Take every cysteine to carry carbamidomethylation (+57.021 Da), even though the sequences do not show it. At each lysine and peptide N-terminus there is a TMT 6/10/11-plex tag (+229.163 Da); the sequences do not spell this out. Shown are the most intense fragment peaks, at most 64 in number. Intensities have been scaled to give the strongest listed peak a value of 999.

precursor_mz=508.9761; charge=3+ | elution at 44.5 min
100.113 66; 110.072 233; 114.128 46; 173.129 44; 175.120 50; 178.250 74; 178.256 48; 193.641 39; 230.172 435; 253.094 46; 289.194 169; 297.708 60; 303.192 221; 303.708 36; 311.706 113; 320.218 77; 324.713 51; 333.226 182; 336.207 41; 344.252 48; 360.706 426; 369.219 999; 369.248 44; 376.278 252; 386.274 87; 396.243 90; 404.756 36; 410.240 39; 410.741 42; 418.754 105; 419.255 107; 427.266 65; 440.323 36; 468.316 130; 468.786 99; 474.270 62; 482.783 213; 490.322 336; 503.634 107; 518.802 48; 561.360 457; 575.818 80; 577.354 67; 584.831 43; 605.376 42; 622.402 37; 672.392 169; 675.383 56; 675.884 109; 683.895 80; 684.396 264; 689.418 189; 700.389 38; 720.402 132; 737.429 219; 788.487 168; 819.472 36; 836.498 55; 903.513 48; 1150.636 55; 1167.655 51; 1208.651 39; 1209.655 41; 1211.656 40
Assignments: 369.219 b4 2+, 561.360 y3, 230.172 cleaved tag, 360.706 b4-NH3 2+, 490.322 y2, 376.278 y1, 110.072 immonium H, 303.192 b3-NH3 2+, 737.429 b4, 482.783 b6 2+, 689.418 y4, 672.392 y4-NH3, 788.487 y5, 720.402 b4-NH3, 468.316 b2-NH3, 311.706 b3 2+, 419.255 b5 2+ isotope, 418.754 b5 2+, 386.274 b1, 474.270 b6-NH3 2+, 836.498 b5, 903.513 y6, 253.094 int HD, 605.376 b3-NH3, 410.741 b5-NH3 2+ isotope, 410.240 b5-NH3 2+, 193.641 b1 2+, 622.402 b3, 819.472 b5-NH3
Top hit: RVHDVQANK
Chance of being right: 0.99
Modifications: only the fixed ones
Chemical formula: C60[13C]8H115N19[15N]2O18
Precursor mass error: +8.3 ppm
Matched intensity: 69%
Backbone bonds with an ion: 7 of 8
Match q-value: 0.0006
Protein: Dihydropteroate synthase (Dhaf_0151, B8FZD6)
Observed mass: 1523.906 Da
Residues whose order the peaks leave open: V2-H3

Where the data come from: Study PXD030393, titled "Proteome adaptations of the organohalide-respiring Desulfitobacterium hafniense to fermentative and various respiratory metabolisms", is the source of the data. Sample: Desulfitobacterium hafniense DCB-2. Conditions of this sample: strain: DCB-2; material: cells; extract: OFF-Gel peptide fraction; fraction: 12. Digested with trypsin. Instrument used: Orbitrap Fusion Lumos. Fragmentation used: HCD.